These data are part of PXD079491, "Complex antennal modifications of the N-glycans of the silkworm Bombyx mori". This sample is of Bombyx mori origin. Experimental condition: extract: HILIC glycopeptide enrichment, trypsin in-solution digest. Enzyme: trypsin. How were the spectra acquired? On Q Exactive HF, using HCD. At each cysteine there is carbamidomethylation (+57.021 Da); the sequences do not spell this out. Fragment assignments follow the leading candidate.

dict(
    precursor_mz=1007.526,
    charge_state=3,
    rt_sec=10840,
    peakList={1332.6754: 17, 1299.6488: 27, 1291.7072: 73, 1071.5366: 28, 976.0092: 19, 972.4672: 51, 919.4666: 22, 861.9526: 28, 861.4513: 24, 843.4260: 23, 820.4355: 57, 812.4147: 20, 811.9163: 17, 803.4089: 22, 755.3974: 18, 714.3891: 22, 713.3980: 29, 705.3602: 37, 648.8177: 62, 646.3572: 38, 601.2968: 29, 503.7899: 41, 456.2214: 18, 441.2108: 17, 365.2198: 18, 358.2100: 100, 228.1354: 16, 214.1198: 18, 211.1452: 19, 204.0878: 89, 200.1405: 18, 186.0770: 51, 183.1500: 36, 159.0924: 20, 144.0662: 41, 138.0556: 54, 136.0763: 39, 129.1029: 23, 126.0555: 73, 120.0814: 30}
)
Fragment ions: y4 (358.21) | y6 (601.30) | y8 (843.43) | y9 (972.47) | y10 (1071.54) | y12 (1299.65) | b2 (211.15) | b12²⁺ (648.82) | b13²⁺ (705.36) | b15²⁺ (811.92) | b16²⁺ (861.45) | y1-H2O (129.10) | b15-NH3²⁺ (803.41) | a2 (183.15) | imm F (120.08) | b15²⁺ iso1 (812.41) | b16²⁺ iso1 (861.95)
Candidate sequences:
1. PIASLDHFTAENLVNVDLVEEINEPGGK (confidence 90%)
Molecular formula: C133H210N34O46
Calculated monoisotopic mass: 3019.5138 Da
Matched intensity: 42%
Bonds covered: 10 of 27
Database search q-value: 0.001
Species: Bombyx mori
Stretches of unproven order: P1-I2, A3-N12, V14-N15, D17-L18, E21-I22, N23-E24, P25-K28